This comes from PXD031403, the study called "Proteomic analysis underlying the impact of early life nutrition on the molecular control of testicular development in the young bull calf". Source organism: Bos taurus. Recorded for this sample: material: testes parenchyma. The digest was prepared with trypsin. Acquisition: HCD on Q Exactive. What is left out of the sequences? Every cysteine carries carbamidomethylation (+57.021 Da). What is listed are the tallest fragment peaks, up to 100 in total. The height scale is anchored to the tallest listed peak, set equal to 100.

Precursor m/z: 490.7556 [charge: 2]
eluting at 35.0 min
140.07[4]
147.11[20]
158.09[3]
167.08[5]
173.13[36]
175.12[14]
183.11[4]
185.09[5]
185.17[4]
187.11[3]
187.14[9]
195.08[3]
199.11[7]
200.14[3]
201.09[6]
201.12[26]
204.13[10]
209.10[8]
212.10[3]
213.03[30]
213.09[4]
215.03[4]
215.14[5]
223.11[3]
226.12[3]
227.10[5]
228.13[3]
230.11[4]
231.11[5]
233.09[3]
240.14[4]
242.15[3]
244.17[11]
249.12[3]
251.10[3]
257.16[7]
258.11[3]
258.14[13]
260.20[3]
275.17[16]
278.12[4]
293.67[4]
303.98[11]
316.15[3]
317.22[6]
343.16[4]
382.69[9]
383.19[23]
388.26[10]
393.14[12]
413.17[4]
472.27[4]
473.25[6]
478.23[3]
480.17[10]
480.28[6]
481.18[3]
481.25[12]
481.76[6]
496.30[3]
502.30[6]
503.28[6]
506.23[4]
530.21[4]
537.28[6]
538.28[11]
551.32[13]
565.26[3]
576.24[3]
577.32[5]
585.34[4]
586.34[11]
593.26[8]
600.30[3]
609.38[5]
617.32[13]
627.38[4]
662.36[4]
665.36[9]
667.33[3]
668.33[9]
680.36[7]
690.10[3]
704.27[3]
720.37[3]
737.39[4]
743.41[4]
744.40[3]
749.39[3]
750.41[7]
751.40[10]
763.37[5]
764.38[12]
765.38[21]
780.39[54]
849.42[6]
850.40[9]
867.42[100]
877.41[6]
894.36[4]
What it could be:
1) ISYNDLQK	almost certain
Formula: C43H69N11O15 | Theoretical neutral mass: 979.4975 Da | Mass error: -0.8 ppm | Intensity explained: 44% | Backbone bonds with an ion: 7 of 7 | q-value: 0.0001 | Observed mass: 979.497 Da | Order not shown by the fragments: none
Explained peaks: 147.11 = y1, 173.13 = a2, 183.11 = b2-H2O, 201.12 = b2, 257.16 = y2-H2O, 258.14 = y2-NH3, 275.17 = y2, 343.16 = internal NDL, 388.26 = y3, 393.14 = internal YND, 478.23 = b4, 480.17 = internal SYND, 503.28 = y4, 506.23 = internal YNDL, 565.26 = a5, 593.26 = b5, 600.30 = y5-NH3, 617.32 = y5, 763.37 = y6-NH3, 780.39 = y6, 849.42 = y7-H2O, 850.40 = y7-NH3, 867.42 = y7